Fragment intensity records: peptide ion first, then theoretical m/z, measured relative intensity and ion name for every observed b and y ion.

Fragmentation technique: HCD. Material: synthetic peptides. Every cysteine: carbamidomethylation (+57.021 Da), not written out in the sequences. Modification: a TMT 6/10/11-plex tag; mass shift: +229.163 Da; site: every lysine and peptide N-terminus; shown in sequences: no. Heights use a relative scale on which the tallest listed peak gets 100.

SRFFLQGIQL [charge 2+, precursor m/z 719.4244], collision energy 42
{132.102, 15} [y1+]
{260.160, 10} [y2+]
{317.202, 7} [b1+]
{440.766, 12} [b5++]
{473.303, 13} [b2+]
{504.795, 67} [b6++]
{533.306, 100} [b7++]
{589.848, 16} [b8++]
{620.372, 4} [b3+]
{653.877, 10} [b9++]
{767.440, 11} [b4+]
{880.524, 17} [b5+]
{1008.583, 15} [b6+]
{1065.604, 56} [b7+]
{1178.688, 4} [b8+]

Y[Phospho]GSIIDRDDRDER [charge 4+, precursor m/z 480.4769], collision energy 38
{175.119, 20} [y1+]
{269.119, 1} [y6+++]
{288.148, 28} [y4++]
{304.162, 59} [y2+]
{321.153, 15} [y7+++]
{345.662, 100} [y5++]
{359.495, 2} [y8+++]
{397.190, 6} [y9+++]
{403.175, 5} [y6++]
{419.188, 9} [y3+]
{473.200, 11} [b1+]
{481.226, 21} [y7++]
{482.903, 3} [y12+++]
{500.906, 2} [b10+++]
{530.221, 21} [b2+]
{539.249, 9} [b11+++]
{557.778, 10} [b7++]
{582.263, 5} [b12+++]
{615.292, 46} [b8++]
{617.253, 21} [b3+]
{672.805, 5} [b9++]
{730.337, 11} [b4+]
{843.422, 2} [b5+]
{958.448, 6} [b6+]

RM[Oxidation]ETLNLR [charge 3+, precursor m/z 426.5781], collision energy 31
{175.119, 100} [y1+]
{193.639, 30} [b1++]
{201.627, 1} [y3++]
{258.169, 4} [y4++]
{267.157, 9} [b2++]
{288.203, 19} [y2+]
{308.692, 6} [y5++]
{331.678, 16} [b3++]
{373.214, 1} [y6++]
{382.202, 9} [b4++]
{402.246, 94} [y3+]
{438.744, 11} [b5++]
{495.766, 61} [b6++]
{515.330, 89} [y4+]
{552.308, 14} [b7++]
{616.378, 60} [y5+]
{745.420, 29} [y6+]
{892.456, 1} [y7+]
{990.524, 6} [b6+]

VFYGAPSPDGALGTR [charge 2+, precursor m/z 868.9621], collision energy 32
{175.119, 16} [y1+]
{276.167, 1} [y2+]
{329.239, 57} [b1+]
{333.188, 4} [y3+]
{446.272, 3} [y4+]
{476.307, 36} [b2+]
{485.751, 1} [y10++]
{517.309, 2} [y5+]
{574.331, 100} [y6+]
{639.370, 22} [b3+]
{689.358, 2} [y7+]
{696.392, 29} [b4+]
{767.429, 49} [b5+]
{786.410, 8} [y8+]
{864.482, 2} [b6+]
{873.442, 3} [y9+]
{951.514, 13} [b7+]
{970.495, 42} [y10+]
{1041.532, 10} [y11+]
{1098.554, 29} [y12+]
{1163.593, 23} [b9+]
{1220.615, 2} [b10+]
{1261.617, 22} [y13+]
{1291.652, 6} [b11+]
{1404.736, 3} [b12+]
{1408.686, 38} [y14+]
{1461.758, 1} [b13+]
{1562.805, 4} [b14+]

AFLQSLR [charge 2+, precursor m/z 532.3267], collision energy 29
{175.119, 100} [y1+]
{288.203, 8} [y2+]
{301.207, 31} [b1+]
{375.235, 7} [y3+]
{448.276, 22} [b2+]
{503.294, 9} [y4+]
{561.360, 41} [b3+]
{616.378, 17} [y5+]
{689.418, 58} [b4+]
{763.446, 38} [y6+]
{776.450, 74} [b5+]
{889.534, 48} [b6+]

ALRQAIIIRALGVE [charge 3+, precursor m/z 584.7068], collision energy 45
{148.060, 67} [y1+]
{247.129, 15} [y2+]
{285.700, 60} [b3++]
{301.207, 54} [b1+]
{349.729, 15} [b4++]
{385.248, 25} [b5++]
{414.291, 58} [b2+]
{441.790, 50} [b6++]
{498.332, 100} [b7++]
{554.874, 42} [b8++]
{570.393, 27} [b3+]
{632.924, 8} [b9++]
{644.373, 10} [y6+]
{698.451, 4} [b4+]
{724.985, 6} [b11++]
{726.456, 12} [y13++]
{757.457, 29} [y7+]
{870.541, 46} [y8+]
{882.572, 13} [b6+]
{983.625, 21} [y9+]
{995.656, 12} [b7+]
{1054.662, 25} [y10+]
{1182.720, 13} [y11+]

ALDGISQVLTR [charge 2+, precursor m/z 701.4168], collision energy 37
{175.119, 65} [y1+]
{276.167, 11} [y2+]
{301.207, 67} [b1+]
{389.251, 9} [y3+]
{414.291, 28} [b2+]
{488.319, 5} [y4+]
{529.318, 100} [b3+]
{586.340, 32} [b4+]
{616.378, 4} [y5+]
{699.424, 38} [b5+]
{703.410, 13} [y6+]
{786.456, 13} [b6+]
{816.494, 3} [y7+]
{873.515, 89} [y8+]
{914.514, 29} [b7+]
{988.542, 19} [y9+]
{1013.583, 18} [b8+]
{1101.626, 19} [y10+]
{1126.667, 6} [b9+]
{1227.715, 7} [b10+]

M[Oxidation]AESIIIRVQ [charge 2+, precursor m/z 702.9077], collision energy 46
{147.076, 53} [y1+]
{246.145, 39} [y2+]
{377.206, 8} [b1+]
{402.246, 30} [y3+]
{515.330, 22} [y4+]
{577.285, 16} [b3+]
{628.414, 34} [y5+]
{664.317, 39} [b4+]
{741.498, 39} [y6+]
{777.401, 34} [b5+]
{828.530, 75} [y7+]
{890.485, 14} [b6+]
{957.573, 50} [y8+]
{1028.610, 100} [y9+]